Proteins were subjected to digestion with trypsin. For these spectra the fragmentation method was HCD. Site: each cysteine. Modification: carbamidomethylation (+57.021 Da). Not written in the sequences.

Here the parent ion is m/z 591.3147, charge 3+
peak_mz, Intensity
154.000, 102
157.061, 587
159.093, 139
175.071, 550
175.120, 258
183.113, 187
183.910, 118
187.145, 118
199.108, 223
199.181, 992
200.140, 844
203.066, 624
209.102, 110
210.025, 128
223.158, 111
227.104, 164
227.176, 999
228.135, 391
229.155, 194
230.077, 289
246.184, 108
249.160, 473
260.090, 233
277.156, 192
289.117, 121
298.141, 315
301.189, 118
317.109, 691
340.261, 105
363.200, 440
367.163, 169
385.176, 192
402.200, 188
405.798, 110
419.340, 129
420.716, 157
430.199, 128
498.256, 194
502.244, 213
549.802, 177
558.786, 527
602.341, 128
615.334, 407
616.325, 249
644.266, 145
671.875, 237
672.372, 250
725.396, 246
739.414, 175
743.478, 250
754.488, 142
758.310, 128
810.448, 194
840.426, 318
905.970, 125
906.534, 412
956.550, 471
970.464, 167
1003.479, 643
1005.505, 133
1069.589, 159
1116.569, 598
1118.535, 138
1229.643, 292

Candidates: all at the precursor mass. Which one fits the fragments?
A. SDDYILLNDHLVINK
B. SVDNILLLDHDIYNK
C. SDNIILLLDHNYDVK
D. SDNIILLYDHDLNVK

D
The b and y ions that match come to 1 for A, 0 for B, 11 for C and 15 for D.

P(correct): 0.99
Explained peaks: 175.07 is a2, 203.07 is b2, 229.16 is y2-NH3, 246.18 is y2, 289.12 is a3, 317.11 is b3, 340.26 is internal IIL, 363.20 is y6++, 402.20 is a4, 420.72 is y7++, 430.20 is b4, 502.24 is y8++, 558.79 is y9++, 615.33 is y10++, 671.88 is y11++, 672.37 is y11++ iso1, 725.40 is y6, 840.43 is y7, 1003.48 is y8, 1116.57 is y9, 1229.64 is y10